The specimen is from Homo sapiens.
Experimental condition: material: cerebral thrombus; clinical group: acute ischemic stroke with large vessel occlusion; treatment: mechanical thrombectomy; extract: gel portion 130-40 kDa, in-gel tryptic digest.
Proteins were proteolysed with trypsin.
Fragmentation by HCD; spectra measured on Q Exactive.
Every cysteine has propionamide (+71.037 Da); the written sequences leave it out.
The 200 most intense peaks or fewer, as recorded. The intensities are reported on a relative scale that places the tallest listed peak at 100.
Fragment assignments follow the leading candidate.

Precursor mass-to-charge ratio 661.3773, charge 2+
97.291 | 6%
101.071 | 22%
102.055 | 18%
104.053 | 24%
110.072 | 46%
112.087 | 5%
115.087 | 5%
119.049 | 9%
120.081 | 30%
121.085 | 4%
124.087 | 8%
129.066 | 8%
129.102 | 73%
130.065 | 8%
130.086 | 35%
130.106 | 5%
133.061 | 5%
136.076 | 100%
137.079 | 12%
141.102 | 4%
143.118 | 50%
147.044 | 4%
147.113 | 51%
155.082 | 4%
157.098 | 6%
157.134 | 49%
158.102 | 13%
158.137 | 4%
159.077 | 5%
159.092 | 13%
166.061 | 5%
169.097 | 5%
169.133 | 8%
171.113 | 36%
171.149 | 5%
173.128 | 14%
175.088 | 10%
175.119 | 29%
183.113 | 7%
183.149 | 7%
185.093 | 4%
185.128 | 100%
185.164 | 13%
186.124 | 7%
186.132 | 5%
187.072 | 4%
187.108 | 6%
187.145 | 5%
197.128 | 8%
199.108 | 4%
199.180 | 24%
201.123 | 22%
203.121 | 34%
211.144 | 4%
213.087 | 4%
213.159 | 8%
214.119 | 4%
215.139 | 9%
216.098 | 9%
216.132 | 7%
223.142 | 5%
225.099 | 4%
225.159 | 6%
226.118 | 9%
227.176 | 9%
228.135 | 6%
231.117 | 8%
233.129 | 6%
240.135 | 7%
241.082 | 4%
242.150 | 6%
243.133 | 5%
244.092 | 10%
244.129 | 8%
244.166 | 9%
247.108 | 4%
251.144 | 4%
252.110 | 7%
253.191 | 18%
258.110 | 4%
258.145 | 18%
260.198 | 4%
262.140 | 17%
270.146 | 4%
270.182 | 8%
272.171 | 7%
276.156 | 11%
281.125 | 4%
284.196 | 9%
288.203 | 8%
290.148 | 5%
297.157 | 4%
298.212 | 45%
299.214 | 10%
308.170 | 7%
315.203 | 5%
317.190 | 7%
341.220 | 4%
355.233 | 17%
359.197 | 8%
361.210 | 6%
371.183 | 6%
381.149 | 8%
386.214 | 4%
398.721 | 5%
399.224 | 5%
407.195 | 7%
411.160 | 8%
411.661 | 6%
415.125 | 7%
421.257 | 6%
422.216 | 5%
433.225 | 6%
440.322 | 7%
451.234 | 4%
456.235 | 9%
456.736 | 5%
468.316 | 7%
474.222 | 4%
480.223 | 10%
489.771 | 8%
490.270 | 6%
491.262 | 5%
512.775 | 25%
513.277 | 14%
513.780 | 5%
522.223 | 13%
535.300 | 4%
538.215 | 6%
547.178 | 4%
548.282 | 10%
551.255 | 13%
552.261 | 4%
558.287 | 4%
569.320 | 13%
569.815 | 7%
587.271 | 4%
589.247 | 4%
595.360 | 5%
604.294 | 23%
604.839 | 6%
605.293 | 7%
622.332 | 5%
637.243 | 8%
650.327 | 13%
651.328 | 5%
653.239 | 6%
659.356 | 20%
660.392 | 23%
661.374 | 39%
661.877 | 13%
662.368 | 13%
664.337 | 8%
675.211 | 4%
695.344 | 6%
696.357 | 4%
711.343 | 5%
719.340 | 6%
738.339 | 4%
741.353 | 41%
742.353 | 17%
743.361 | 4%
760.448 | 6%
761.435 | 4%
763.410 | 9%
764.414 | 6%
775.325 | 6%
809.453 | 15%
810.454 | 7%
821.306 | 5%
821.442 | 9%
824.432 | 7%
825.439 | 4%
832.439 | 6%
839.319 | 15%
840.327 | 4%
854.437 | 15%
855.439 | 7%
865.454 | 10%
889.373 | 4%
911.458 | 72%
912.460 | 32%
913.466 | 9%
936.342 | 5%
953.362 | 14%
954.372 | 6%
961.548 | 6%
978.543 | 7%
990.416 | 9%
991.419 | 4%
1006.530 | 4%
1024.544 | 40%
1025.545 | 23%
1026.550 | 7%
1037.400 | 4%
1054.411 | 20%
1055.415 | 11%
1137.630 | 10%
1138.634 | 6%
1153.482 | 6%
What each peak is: 147.113 -> y1+ +K, 262.140 -> y2+ +S(fo), 361.210 -> y3+ +V, 604.294 -> y5+ +NE, 741.353 -> y6+ +H, 371.183 -> y6++, 854.437 -> y7+ +I, 911.458 -> y8+ +G, 456.235 -> y8++, 1024.544 -> y9+ +L, 512.775 -> y9++, 1137.630 -> y10+ +I, 569.320 -> y10++, 604.839 -> y11++ +A, 185.128 -> b2+ +LA, 298.212 -> b3+ +I, 468.316 -> b5+ +LG, 961.548 -> b9+, 129.102 -> y1-H2O+, 130.086 -> y1-NH3+, 244.129 -> y2-H2O+, 587.271 -> y5-NH3+, 1006.530 -> y9-H2O+, 157.134 -> a2+, 440.322 -> a5+, 661.374 -> parent++, 284.196 -> internal ILG, 308.170 -> internal GIH, 355.233 -> internal AILG, 381.149 -> internal HNE, 421.257 -> internal LGIH, 422.216 -> internal GIHN, 480.223 -> internal HNEV, 102.055 -> imm E, 110.072 -> imm H, 130.106 -> y1-H2O+ isotope, 158.137 -> a2+ isotope, 186.132 -> b2+ isotope, 299.214 -> b3+ isotope, 456.736 -> y8++ isotope, 513.277 -> y9++ isotope, 513.780 -> y9++ 2nd isotope, 605.293 -> y5+ isotope, 661.877 -> parent++ isotope, 742.353 -> y6+ isotope, 743.361 -> y6+ 2nd isotope, 855.439 -> y7+ isotope, 912.460 -> y8+ isotope, 913.466 -> y8+ 2nd isotope, 1025.545 -> y9+ isotope, 1026.550 -> y9+ 2nd isotope, 1138.634 -> y10+ isotope
First choice: LAILGIHNEVS(fo)K (confidence 90%)
Chemical formula: C59H100N16O18
Precursor mass error: -0.1 ppm
Matched intensity: 43%
Bond coverage: 10 of 11
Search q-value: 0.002
Taxon: Homo sapiens